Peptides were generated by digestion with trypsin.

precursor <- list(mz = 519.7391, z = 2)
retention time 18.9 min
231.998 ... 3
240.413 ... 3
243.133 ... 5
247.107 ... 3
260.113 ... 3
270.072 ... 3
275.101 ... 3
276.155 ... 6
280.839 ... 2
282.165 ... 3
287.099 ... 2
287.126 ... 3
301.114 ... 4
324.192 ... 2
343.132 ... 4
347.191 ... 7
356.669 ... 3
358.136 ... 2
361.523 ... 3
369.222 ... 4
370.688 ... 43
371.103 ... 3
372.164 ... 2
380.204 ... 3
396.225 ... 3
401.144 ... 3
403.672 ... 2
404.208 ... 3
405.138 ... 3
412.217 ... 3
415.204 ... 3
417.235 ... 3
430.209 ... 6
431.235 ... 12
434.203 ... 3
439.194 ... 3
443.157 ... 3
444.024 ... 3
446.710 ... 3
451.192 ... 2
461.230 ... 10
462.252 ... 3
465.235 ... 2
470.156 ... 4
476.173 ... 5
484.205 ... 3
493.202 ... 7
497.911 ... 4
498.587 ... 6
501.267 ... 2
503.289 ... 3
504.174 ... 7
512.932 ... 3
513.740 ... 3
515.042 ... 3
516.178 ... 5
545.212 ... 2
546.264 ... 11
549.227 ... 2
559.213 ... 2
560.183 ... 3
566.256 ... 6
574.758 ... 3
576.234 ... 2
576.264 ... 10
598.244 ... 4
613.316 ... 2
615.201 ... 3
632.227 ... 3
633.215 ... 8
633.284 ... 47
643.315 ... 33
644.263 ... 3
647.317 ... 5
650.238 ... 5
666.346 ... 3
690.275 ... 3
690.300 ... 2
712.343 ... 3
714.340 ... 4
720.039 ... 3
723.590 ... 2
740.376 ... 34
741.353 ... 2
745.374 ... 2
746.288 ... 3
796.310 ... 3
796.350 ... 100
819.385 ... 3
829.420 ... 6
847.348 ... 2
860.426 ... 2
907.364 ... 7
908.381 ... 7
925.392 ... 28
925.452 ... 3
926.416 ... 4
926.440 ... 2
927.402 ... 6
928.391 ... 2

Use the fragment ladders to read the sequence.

Charge 2+ and m/z 519.7391 put the neutral mass of the precursor at 1037.464 Da.

Stepping through the y ions from the C-terminus, beginning from water plus a proton (19.018):
y2 276.155: +257.137 = a gap that could be E + K, or R + T
y3 347.191: +71.036 = A
y4 461.230: +114.039 = N
y5 576.264: +115.034 = D
y6 633.284: +57.020 = G
y7 796.350: +163.066 = Y
y8 925.392: +129.042 = E
Subtract the last y ion from the whole peptide (MH+): 113.08 = L/I

Putting the steps together: LEYGDNA[gap 257.137]. This is not a full sequence. Each L may be isoleucine.

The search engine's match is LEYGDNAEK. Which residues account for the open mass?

The gap of 257.137 is EK, calculated 257.138.
Peptide mass: 1037.467 Da (calculated).

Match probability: 99%
Peak assignments: b(2) at 243.133, y(2) at 276.155, int GDN at 287.099, int DNA at 301.114, y(3) at 347.191, int GDNA at 358.136, y(4) at 461.230, y(5) at 576.264, y(6) at 633.284, b(7)-NH3 at 746.288, y(7) at 796.350, y(8)-H2O at 907.364, y(8)-NH3 at 908.381, y(8) at 925.392